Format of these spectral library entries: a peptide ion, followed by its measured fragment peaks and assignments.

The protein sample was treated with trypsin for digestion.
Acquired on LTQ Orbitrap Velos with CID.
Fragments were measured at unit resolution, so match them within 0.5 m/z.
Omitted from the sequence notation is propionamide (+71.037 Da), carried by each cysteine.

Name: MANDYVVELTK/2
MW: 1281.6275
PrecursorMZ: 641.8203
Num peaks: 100
203.1 4 b2+
228.2 3
273.1 3
317.2 3 b3+
318.2 4
343.2 26
344.2 3
361.3 5 y3+
375.3 3
378.3 3
405.2 5
411.3 4
414.3 4 b4-H2O+
428.2 12
429.3 3
432.2 17 b4+
439.3 3
456.2 18
490.4 18 y4+
491.3 4 y4+ 13C
494.4 6
503.4 4
504.7 6
506.3 9
512.4 3
522.3 10
529.3 6
531.3 6
532.0 4
540.4 56
541.4 3
550.1 4
563.4 3
567.1 5
576.6 3
577.5 3
578.3 5 b5-NH3+
580.5 4
583.2 6
584.5 3
585.4 4
589.5 25 y5+
590.5 8 y5+ 13C
595.4 9 b5+
613.5 4
616.4 6
617.4 10
618.6 4
619.7 4
620.7 4
622.1 4
623.5 5
624.6 24
625.4 11
630.5 7
632.3 5
633.2 51 precursor-H2O++
634.1 14
650.4 4
664.4 3
677.3 7 b6-NH3+
680.8 3
681.6 3
688.5 33 y6+
689.5 11 y6+ 13C
694.4 9 b6+
732.6 3
741.4 4
744.3 3
745.5 3
755.5 23
762.5 23
776.4 5 b7-NH3+
778.6 6
779.7 3
793.6 5 b7+
827.6 100
828.6 34
851.6 26 y7+
852.6 10 y7+ 13C
879.6 5
909.5 15
922.5 3 b8+
925.6 4
940.7 6
941.7 3
966.6 64 y8+
967.6 13 y8+ 13C
969.6 5
1008.6 6
1035.7 3 b9+
1055.8 11
1056.8 6
1079.6 7
1080.7 38 y9+
1081.7 17 y9+ 13C
1136.7 4 b10+
1137.7 4
1151.7 10 y10+
1152.7 5 y10+ 13C
Assignment confidence: high

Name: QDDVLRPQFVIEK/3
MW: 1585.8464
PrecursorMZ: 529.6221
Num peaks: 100
226.1 2
258.2 2
314.2 2
327.1 3
341.2 5
342.2 5
345.2 4
355.5 7
379.2 7
380.4 2
391.4 7
395.3 3
412.4 4
413.2 16
414.2 2
426.6 4
427.7 5
430.6 12 y7++
431.3 4
435.4 3
440.1 9 b4-H2O+
441.2 14 b4-NH3+
442.3 4 b4-NH3+ 13C
444.8 6
458.2 8 b4+
459.3 4
460.2 4
467.4 5
471.0 4
483.6 3
484.4 2
488.4 3
497.0 8
500.3 3
502.4 2
507.4 4
509.0 49 y8++
510.1 2
511.4 10
512.4 8
513.4 3
514.3 2
515.2 3
517.5 9
518.1 9
519.1 2
520.2 17
521.0 12
523.7 17 precursor-H2O+++
541.5 9 b9-H2O++
542.4 5
543.3 3
553.4 2
554.3 4
565.5 100 y9++
566.4 3
577.0 4
591.1 38 b10-H2O++
592.2 4
596.3 2
599.4 21
600.4 13
601.8 9
602.6 2
615.1 20 y10++
623.1 3
635.1 11
642.6 4
643.5 2
647.6 26 b11-H2O++
655.0 3
660.5 2
662.7 5
663.7 5
667.3 2
668.5 2
672.6 31 y11++
678.6 2
679.5 2
689.6 14
692.4 5
698.2 4
709.6 2
710.4 7
712.1 61 b12-H2O++
713.3 6
716.4 4
717.5 2
720.8 5
721.6 6
725.2 5
730.2 9 y12++
760.7 5
781.5 5
782.6 2
785.7 30
789.4 3
860.5 7 y7+
861.6 3 y7+ 13C
888.6 2
Assignment confidence: high

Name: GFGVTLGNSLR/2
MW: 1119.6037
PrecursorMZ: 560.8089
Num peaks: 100
177.0 2
205.1 2
262.1 6 b3+
291.1 2
315.2 2
316.1 2
333.2 12 a4+
361.2 9 b4+
371.2 4
375.2 2 y3+
380.9 2
399.2 3
401.3 2
409.7 2
431.0 2
434.3 3
438.3 3
441.3 2
444.3 4 b5-H2O+
449.9 4
455.4 2
456.3 3
458.5 6
462.2 6 b5+
474.3 2
475.5 2
484.3 2
489.3 6 y4+
490.2 2 y4+ 13C
501.4 2
502.5 2
503.5 3
511.5 2
512.5 3
514.3 2
515.2 2
528.5 2
529.4 6
530.3 3
531.4 2
532.3 3
533.4 2
534.4 2
538.4 2
539.3 3
542.6 11
543.4 18
544.3 3
545.3 3
546.3 36 y5+
547.3 7
548.5 5
549.6 3
551.1 6
552.0 100 precursor-H2O++
552.8 3
575.3 9 b6+
587.4 2
614.4 2 b7-H2O+
632.3 3 b7+
638.7 2
648.4 7
649.4 2
657.8 5
658.7 2
659.4 14 y6+
660.5 4 y6+ 13C
666.4 2
671.1 3
680.3 2
681.6 2
685.5 2
691.5 2
701.5 2
702.9 4
704.1 3
705.4 16
706.5 4
708.2 2
710.3 2
717.5 2
719.6 6
723.0 2
732.8 2
743.5 2
746.5 2
747.7 5
759.6 3
760.5 50 y7+
761.4 12 y7+ 13C
765.5 3
783.1 2
813.5 2
859.5 2 y8+
860.5 3
894.5 4
905.5 2
916.6 7 y9+
917.6 2 y9+ 13C
946.5 2
Assignment confidence: high